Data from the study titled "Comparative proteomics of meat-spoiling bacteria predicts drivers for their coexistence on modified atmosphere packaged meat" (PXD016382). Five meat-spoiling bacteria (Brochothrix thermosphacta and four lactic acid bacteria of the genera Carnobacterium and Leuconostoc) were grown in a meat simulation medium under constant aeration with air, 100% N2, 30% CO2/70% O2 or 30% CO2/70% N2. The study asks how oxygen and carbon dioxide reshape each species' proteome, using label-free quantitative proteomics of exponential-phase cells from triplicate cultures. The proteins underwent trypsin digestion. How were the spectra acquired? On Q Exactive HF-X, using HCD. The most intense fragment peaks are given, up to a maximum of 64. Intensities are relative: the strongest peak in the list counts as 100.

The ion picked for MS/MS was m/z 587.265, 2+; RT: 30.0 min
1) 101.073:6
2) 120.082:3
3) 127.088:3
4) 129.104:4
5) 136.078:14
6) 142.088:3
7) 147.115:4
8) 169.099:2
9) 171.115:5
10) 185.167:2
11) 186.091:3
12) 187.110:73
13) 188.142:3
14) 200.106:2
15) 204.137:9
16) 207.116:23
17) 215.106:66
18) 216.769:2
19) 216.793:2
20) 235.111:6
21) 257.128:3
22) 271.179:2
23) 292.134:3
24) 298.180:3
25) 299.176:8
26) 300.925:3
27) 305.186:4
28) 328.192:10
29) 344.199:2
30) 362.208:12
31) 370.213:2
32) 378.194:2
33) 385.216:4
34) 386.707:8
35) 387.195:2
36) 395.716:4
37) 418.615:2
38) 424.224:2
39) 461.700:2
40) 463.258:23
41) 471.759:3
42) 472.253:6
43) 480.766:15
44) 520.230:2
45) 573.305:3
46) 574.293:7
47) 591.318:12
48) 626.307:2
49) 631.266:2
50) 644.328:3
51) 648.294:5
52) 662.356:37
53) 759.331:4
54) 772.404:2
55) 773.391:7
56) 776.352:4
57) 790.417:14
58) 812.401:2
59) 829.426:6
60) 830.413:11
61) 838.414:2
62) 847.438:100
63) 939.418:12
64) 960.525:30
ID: SFYQQDEEK
Chance of being right: 90%
PTMs: none | Theoretical neutral mass: 1172.4986 Da | Share of listed intensity explained: 15% | Bonds covered: 5 of 8 | Order not fixed by the main ion series: S1-F2, D6-E8
Peaks accounted for: 207.116 = a2, 136.078 = imm(Y), 939.418 = y7, 101.073 = imm(Q), 235.111 = b2, 648.294 = y5, 147.115 = y1, 759.331 = y6-NH3, 129.104 = y1-H2O, 776.352 = y6, 120.082 = imm(F), 520.230 = y4, 631.266 = y5-NH3, 461.700 = y7-NH3^2, 387.195 = y3-H2O
Likely co-fragmented peptide: DVIGQAQTGTGK, 2+, precursor 587.81. Ions: 204.137 = y2, 215.106 = b2, 305.186 = y3, 328.192 = b3, 362.208 = y4, 385.216 = b4, 463.258 = y5, 591.318 = y6, 662.356 = y7, 790.417 = y8, 847.438 = y9, 960.525 = y10